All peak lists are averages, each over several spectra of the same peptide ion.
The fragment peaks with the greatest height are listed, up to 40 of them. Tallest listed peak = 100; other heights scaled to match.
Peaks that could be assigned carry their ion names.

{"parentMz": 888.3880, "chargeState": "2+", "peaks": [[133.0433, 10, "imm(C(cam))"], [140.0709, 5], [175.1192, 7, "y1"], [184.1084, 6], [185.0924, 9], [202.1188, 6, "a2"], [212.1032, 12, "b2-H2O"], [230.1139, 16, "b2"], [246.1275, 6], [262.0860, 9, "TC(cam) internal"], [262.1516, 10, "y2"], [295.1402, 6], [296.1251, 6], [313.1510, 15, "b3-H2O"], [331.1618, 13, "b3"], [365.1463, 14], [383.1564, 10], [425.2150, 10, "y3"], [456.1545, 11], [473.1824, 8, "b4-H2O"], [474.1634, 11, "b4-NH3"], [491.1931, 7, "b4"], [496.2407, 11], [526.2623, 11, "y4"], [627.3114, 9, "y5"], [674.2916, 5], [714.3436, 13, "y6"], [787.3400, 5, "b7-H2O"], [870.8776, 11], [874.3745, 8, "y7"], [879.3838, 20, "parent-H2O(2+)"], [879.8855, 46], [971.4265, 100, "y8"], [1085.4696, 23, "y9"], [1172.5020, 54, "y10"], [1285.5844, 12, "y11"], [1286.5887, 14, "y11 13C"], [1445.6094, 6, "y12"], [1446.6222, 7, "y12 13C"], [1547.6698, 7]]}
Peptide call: QTTC(cam)ISNPC(cam)STTYSR [0.99]
Modifications: carbamidomethylation on C4 and carbamidomethylation on C9
Molecular formula: C70H114N22O28S2
Calculated monoisotopic mass: 1774.7614 Da
Cleavages seen: 13 of 14
Protein's organism: Homo sapiens
Residues whose order the peaks leave open: Q1-T2

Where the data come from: Sampled organism(s): Homo sapiens. The fragments were produced by HCD.